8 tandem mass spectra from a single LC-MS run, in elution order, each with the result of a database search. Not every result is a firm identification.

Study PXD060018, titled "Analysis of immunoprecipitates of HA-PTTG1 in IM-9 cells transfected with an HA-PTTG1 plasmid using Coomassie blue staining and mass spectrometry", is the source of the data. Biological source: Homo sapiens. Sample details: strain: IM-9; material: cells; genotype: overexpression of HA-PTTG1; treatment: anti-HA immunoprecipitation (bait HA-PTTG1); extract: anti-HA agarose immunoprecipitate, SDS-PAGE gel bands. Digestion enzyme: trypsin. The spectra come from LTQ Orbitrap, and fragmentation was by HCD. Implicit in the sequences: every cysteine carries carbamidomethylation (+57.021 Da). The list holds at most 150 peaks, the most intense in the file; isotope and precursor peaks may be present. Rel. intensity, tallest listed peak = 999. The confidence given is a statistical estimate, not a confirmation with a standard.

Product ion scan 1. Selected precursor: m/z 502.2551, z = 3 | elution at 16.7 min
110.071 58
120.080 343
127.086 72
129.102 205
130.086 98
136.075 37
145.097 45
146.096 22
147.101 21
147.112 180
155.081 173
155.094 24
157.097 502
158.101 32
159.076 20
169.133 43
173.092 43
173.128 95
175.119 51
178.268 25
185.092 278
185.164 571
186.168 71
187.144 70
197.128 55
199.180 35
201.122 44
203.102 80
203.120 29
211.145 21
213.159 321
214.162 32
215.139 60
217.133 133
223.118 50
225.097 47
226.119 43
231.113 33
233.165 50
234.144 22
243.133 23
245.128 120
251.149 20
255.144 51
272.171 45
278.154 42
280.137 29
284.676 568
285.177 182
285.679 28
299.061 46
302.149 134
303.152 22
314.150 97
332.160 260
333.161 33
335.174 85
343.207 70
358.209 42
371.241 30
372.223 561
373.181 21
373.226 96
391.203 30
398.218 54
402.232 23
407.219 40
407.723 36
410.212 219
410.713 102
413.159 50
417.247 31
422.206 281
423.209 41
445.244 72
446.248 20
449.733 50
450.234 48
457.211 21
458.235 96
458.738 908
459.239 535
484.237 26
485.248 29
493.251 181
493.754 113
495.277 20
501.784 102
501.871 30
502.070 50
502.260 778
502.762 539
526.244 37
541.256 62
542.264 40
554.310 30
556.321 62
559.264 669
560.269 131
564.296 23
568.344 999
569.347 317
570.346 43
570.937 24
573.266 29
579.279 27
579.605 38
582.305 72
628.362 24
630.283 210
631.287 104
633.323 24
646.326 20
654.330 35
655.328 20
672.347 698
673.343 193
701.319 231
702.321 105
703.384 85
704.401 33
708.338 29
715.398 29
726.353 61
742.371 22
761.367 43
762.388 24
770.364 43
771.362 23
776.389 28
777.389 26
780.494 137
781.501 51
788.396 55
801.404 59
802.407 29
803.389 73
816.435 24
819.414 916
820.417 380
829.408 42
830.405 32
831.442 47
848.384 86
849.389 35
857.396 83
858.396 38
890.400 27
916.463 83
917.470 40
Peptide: TSPSKSPFLHSGMK picked at isotope +1
Confidence: strong
Chemical formula: C66H106N18O20S | Intensity explained: 41% | Precursor neutral mass: 1503.743 Da (M+1 peak)
Fragment assignments: y(7) (819.41); y(8)^2 (458.74); y(6) (672.35); y(5) (559.26); y(8)^2 13C (459.24); y(7) 13C (820.42); immonium F (120.08); y(4) (422.21); int. SPF (332.16); y(7)^2 (410.21); y(1)-H2O (129.10); y(9)-H2O^2 (493.25); y(1) (147.11); y(5) 13C (560.27); y(9)-H2O^2 13C (493.75); y(7)^2 13C (410.71); y(1)-NH3 (130.09); int. SPF-H2O (314.15); y(3) (335.17); y(8) (916.46); int. PFLHS (582.31); int. SPFL (445.24); y(5)-H2O (541.26); y(7)-H2O (801.40); immonium H (110.07); int. FLH (398.22); y(8)-H2O^2 (449.73); int. HSGM (413.16); y(8)-H2O^2 13C (450.23); y(2) (278.15); int. PFL (358.21); y(4) 13C (423.21); y(5)-H2O 13C (542.26); y(8) 13C (917.47); int. SPF 13C (333.16); int. FLHS (485.25); y(5)^2 (280.14); y(7)-H2O 13C (802.41); b(5)-NH3 (484.24); int. SPFL 13C (446.25)

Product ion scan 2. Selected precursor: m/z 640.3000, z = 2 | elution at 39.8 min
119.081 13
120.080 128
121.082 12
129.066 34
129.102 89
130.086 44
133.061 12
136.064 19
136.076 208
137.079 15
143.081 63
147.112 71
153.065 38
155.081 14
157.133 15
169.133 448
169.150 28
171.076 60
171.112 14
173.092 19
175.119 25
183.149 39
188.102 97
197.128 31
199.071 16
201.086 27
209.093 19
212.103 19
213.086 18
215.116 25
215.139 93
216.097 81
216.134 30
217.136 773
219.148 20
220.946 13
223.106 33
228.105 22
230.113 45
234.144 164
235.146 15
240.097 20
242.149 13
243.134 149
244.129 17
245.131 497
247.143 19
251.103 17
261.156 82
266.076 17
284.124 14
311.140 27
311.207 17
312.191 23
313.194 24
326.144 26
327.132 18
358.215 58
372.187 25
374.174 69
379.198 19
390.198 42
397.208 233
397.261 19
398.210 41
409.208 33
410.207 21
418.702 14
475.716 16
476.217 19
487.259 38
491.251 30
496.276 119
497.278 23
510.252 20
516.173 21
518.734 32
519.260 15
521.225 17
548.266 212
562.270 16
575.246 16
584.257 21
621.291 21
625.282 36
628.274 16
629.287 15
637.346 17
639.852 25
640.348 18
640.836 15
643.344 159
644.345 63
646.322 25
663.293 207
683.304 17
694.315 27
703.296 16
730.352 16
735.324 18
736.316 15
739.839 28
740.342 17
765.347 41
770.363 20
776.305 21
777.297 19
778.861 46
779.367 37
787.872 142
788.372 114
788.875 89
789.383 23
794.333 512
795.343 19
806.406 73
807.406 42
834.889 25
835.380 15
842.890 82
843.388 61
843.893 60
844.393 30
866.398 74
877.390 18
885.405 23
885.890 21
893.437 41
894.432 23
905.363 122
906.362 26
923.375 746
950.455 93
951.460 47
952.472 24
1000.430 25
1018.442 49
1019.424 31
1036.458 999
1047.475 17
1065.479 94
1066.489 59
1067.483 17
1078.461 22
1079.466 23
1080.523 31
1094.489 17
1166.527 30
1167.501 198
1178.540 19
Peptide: NTNGSYFVYSK
Confidence: very strong
Chemical formula: C58H82N14O19 | Intensity explained: 19% | Precursor neutral mass: 1278.585 Da | Termini: one end was not made by the enzyme
Fragment assignments: y(3) (397.21); immonium Y (136.08); y(2) (234.14); y(5) (643.34); immonium F (120.08); y(4) (496.28); a(2) (188.10); y(8) (950.46); y(1)-H2O (129.10); b(2) (216.10); y(6) (806.41); y(1) (147.11); y(5) 13C (644.35); y(8) 13C (951.46); y(1)-NH3 (130.09); y(6) 13C (807.41); y(3) 13C (398.21); y(7) (893.44); y(2)-H2O (216.13); y(8) 13C2 (952.47); y(4) 13C (497.28); y(3)-H2O (379.20); y(9)-NH3 (1047.48); b(2)-NH3 (199.07); y(2) 13C (235.15); immonium Y 13C (137.08); immonium F 13C (121.08)

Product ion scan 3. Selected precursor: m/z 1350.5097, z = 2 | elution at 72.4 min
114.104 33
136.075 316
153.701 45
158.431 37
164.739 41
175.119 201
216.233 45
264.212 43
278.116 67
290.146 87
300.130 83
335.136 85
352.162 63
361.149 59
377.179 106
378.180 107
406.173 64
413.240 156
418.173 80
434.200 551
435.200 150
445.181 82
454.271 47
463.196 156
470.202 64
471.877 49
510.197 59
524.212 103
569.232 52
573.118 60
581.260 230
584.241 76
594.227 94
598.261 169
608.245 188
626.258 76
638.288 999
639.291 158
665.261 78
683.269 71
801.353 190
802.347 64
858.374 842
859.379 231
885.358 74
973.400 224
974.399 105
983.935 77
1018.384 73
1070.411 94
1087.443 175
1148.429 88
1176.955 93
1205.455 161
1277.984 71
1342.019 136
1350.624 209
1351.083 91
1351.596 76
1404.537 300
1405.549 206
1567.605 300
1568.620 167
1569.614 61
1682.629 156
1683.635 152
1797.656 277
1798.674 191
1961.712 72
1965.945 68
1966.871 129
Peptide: GAYGGGYGGYDDYN[-17.0265]GYNDGYGFGSDR
Confidence: moderate
Precursor neutral mass: 2699.005 Da
Fragment assignments: y(6) (638.29); y(8) (858.37); y(4) (434.20); immonium Y (136.08); y(14) (1567.61); y(13) (1404.54); y(16) (1797.66); y(8) 13C (859.38); y(5) (581.26); y(9) (973.40); y(13) 13C (1405.55); y(1) (175.12); y(16) 13C (1798.67); y(7) (801.35); b(7)-H2O (608.25); y(10) (1087.44); a(7) (598.26); y(14) 13C (1568.62); y(6) 13C (639.29); y(15) (1682.63); b(6) (463.20); y(15) 13C (1683.64); a(6) (435.20); a(5) (378.18); y(3) (377.18); y(9) 13C (974.40); y(10)-NH3 (1070.41); y(2) (290.15); int. GYN (335.14); b(6)-H2O (445.18); b(8)-H2O (665.26); b(7) (626.26); b(10)-H2O (885.36); b(11) (1018.38); b(8) (683.27); y(24)-NH3^2 (1277.98); b(5) (406.17); y(14) 13C2 (1569.61)

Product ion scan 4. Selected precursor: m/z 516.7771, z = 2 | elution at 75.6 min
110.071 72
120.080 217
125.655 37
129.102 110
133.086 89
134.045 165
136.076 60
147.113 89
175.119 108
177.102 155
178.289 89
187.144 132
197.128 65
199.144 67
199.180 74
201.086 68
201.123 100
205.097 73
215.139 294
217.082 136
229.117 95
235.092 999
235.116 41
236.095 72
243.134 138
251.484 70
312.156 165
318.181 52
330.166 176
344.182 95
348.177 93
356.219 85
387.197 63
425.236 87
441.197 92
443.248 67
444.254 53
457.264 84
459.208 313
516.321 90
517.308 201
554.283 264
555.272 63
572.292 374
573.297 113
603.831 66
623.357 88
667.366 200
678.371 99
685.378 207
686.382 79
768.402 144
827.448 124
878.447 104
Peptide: IDTIEIITD
Confidence: very strong
Chemical formula: C45H77N9O18 | Intensity explained: 63% | Precursor neutral mass: 1031.540 Da | Termini: one end was not made by the enzyme
Fragment assignments: y(2) (235.09); b(5) (572.29); int. DTIE (459.21); int. TI (215.14); b(5)-H2O (554.28); b(6) (685.38); b(6)-H2O (667.37); b(3) (330.17); y(1) (134.05); b(3)-H2O (312.16); int. IE (243.13); y(2)-H2O (217.08); int. TI-CO (187.14); b(5) 13C (573.30); a(2) (201.12); b(2) (229.12); int. TIE (344.18); y(3) (348.18); b(4)-H2O (425.24); int. IEI (356.22); int. TIEI (457.26); b(6) 13C (686.38); y(2) 13C (236.10); b(4) (443.25); int. TI-H2O (197.13)

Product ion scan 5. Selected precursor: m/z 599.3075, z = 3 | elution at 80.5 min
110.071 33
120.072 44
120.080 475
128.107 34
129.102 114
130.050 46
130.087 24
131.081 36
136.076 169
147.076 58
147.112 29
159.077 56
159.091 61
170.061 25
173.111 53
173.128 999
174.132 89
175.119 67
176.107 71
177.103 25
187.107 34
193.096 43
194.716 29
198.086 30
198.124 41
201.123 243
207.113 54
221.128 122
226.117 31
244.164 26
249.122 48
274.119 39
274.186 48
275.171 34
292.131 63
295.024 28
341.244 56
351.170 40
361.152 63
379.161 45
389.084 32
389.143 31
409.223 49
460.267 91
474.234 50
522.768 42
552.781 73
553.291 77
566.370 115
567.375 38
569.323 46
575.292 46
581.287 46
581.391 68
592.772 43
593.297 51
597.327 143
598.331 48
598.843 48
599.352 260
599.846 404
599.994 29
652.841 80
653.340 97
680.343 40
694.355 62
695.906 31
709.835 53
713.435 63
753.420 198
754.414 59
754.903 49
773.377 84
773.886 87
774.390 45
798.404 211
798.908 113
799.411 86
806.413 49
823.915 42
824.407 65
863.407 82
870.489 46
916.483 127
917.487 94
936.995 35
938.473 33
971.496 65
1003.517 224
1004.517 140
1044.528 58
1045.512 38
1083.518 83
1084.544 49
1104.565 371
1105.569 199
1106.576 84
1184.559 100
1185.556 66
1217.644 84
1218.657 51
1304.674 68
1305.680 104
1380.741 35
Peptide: TVSGFSLTSYGVHWVR
Confidence: very strong
Chemical formula: C83H122N22O23 | Intensity explained: 56% | Precursor neutral mass: 1794.901 Da | Termini: one end was not made by the enzyme
Fragment assignments: a(2) (173.13); immonium F (120.08); y(9) (1104.57); b(2) (201.12); y(8) (1003.52); y(14)^2 (798.40); y(9) 13C (1105.57); y(6) (753.42); immonium Y (136.08); y(4) (597.33); y(8) 13C (1004.52); y(7) (916.48); y(14)^2 13C (798.91); y(11) 13C (1305.68); y(11)^2 13C (653.34); y(7) 13C (917.49); y(3) (460.27); a(2) 13C (174.13); y(14)^2 13C2 (799.41); y(9) 13C2 (1106.58); y(10) (1217.64); y(11)^2 (652.84); y(9)^2 (552.78); y(11) (1304.67); y(1) (175.12); int. SGF (292.13); immonium W (159.09); y(10) 13C (1218.66); p-H2O^3 (593.30); b(5)-H2O (474.23); y(4) 13C (598.33); y(2) (274.19); int. SGFS (379.16); int. SGF-H2O (274.12); int. VS (187.11); immonium H (110.07)

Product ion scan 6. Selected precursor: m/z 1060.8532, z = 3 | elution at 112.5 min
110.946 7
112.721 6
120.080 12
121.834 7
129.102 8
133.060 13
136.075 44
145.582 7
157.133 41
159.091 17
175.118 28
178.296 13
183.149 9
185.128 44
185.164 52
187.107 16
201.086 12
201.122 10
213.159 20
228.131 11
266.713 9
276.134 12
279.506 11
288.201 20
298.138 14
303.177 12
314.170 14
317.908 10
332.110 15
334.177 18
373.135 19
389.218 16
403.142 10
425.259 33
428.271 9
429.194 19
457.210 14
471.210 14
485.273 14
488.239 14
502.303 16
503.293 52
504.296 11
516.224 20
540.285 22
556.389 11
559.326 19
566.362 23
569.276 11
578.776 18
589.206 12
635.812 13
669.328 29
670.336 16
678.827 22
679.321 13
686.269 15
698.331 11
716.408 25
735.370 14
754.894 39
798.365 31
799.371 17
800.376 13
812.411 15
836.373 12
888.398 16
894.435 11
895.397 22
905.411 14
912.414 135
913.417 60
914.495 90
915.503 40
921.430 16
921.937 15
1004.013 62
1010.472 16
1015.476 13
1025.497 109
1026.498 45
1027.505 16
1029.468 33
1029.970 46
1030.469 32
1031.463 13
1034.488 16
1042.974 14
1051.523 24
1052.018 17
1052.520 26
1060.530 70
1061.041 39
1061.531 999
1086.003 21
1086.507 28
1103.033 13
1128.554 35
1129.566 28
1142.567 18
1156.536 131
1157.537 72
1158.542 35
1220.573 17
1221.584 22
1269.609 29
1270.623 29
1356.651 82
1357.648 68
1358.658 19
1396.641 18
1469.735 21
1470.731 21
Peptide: unassigned
Precursor neutral mass: 3179.538 Da

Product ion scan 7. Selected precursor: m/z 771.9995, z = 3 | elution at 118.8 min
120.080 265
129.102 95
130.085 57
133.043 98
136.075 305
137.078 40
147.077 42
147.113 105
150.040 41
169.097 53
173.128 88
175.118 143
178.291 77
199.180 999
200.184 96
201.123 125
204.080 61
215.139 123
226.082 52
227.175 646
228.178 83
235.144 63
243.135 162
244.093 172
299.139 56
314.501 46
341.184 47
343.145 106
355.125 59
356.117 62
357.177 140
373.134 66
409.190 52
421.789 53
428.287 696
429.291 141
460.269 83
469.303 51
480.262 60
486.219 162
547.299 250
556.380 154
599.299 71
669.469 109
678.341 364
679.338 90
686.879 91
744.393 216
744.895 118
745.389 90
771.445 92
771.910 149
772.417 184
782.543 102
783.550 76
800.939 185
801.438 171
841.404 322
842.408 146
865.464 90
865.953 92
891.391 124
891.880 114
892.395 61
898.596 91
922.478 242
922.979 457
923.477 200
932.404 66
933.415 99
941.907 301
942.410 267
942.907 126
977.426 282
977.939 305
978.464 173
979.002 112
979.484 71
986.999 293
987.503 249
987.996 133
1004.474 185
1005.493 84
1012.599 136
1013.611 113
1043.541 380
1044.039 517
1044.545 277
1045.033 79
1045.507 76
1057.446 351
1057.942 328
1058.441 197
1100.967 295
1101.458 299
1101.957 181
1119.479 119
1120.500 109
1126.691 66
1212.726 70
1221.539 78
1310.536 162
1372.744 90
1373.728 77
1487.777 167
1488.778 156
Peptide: LSCATSGFTFTDYYMSWVR with a sodium ion in place of a proton (+21.982 Da) (unlocalised)
Confidence: strong
Precursor neutral mass: 2312.977 Da
Fragment assignments: y(5) (678.34); y(17)^2 (1057.45); y(17)^2 13C (1057.94); y(6) (841.40); immonium Y (136.08); y(15)^2 (941.91); y(18)^2 (1100.97); y(16)^2 (977.43); y(15)^2 13C (942.41); immonium F (120.08); y(4) (547.30); y(17)^2 13C2 (1058.44); y(7) (1004.47); b(12) (1310.54); y(6) 13C (842.41); y(1) (175.12); y(15)^2 13C2 (942.91); b(2) (201.12); y(14)^2 (891.39); b(3)-H2O (343.15); immonium C(cam) (133.04); a(2) (173.13); y(3) (460.27); immonium Y 13C (137.08)

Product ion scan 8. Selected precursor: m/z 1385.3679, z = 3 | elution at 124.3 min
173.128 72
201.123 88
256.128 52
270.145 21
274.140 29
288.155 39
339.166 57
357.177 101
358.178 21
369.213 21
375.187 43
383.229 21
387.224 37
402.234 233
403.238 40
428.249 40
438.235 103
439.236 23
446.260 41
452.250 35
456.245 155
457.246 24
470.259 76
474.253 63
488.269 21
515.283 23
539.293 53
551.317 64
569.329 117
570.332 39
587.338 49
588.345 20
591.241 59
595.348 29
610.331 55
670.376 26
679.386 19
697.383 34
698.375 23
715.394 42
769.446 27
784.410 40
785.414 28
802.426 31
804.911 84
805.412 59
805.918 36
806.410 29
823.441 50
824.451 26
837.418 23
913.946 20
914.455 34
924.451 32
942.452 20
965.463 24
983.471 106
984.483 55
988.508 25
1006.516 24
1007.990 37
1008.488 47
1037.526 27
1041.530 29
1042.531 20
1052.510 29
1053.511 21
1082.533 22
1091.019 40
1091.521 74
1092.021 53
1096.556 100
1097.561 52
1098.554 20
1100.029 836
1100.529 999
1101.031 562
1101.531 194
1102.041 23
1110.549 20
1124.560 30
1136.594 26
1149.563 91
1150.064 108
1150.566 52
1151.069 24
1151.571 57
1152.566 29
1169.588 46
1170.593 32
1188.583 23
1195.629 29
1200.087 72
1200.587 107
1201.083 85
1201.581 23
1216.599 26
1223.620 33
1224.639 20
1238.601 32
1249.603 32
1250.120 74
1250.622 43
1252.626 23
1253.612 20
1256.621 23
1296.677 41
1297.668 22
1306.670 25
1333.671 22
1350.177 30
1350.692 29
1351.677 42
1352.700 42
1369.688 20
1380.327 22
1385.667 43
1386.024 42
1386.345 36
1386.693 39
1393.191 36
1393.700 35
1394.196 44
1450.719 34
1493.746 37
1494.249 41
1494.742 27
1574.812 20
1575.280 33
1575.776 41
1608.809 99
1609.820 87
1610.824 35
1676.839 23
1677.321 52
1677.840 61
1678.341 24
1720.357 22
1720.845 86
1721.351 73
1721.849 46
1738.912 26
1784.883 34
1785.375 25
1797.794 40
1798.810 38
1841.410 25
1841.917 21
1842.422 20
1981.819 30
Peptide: TVSSVLQSGFYSLSSLVTVPSSTW[+31.9898]PSQTVICNVAHPASK
Confidence: strong
Chemical formula: C183H289N47O61S | Intensity explained: 77% | Precursor neutral mass: 4153.082 Da
Fragment assignments: y(20)^2 13C (1100.53); y(20)^2 (1100.03); y(20)^2 13C2 (1101.03); y(4) (402.23); y(20)^2 13C3 (1101.53); b(5)-H2O (456.25); b(6)-H2O (569.33); y(21)^2 13C (1150.06); y(22)^2 13C (1200.59); y(9) (983.47); b(4)-H2O (357.18); y(10) (1096.56); y(15) (1608.81); y(21)^2 (1149.56); b(2) (201.12); y(15) 13C (1609.82); y(32)^2 13C (1720.85); y(22)^2 13C2 (1201.08); y(15)^2 (804.91); y(20)-NH3^2 (1091.52); y(32)^2 13C2 (1721.35); y(22)^2 (1200.09); a(2) (173.13); b(5) (474.25); y(15)^2 13C (805.41); int. PSSTW[+31.9898] (591.24); b(11)-H2O (1151.57); y(9) 13C (984.48); y(6) (610.33); y(20)-NH3^2 13C (1092.02); y(5) (539.29); int. PAS (256.13); y(21)^2 13C2 (1150.57); y(10) 13C (1097.56); y(8) (823.44); b(6) (587.34); y(18)^2 13C (1008.49); y(32)^2 13C3 (1721.85); b(11) (1169.59); y(26)^2 13C2 (1394.20); b(4) (375.19); b(7) (715.39); b(13)-H2O (1351.68); a(5) (446.26); y(12) (1296.68); b(8)-H2O (784.41); y(20)-H2O^2 (1091.02); y(4) 13C (403.24); int. SVLQ (428.25); b(3) (288.16); b(6)-H2O 13C (570.33); y(14)-H2O (1493.75); y(18)^2 (1007.99); int. SSVL (387.22); y(26)^2 (1393.19); y(15)^2 13C2 (805.92); y(26)^2 13C (1393.70); y(15) 13C2 (1610.82); y(16)^2 13C (914.46); b(7)-H2O (697.38); b(11) 13C (1170.59); y(23)^2 (1249.60); b(12)-H2O (1238.60); b(8) (802.43); y(11) (1195.63); int. VSS (274.14); b(11)-H2O 13C (1152.57); b(8)-H2O 13C (785.41); y(14)-H2O 13C (1494.74); y(8) 13C (824.45); b(17)-NH3 (1738.91); b(10)-H2O (988.51); y(21)^2 13C3 (1151.07); b(10) (1006.52); b(5)-H2O 13C (457.25); y(9)-H2O (965.46); b(12) (1256.62); y(31)^2 (1676.84); b(7)-NH3 (698.38); y(22)^2 13C3 (1201.58); y(32)^2 (1720.36); b(4)-H2O 13C (358.18); y(5)^2 (270.15); b(6) 13C (588.35); b(13) (1369.69); y(16)^2 (913.95)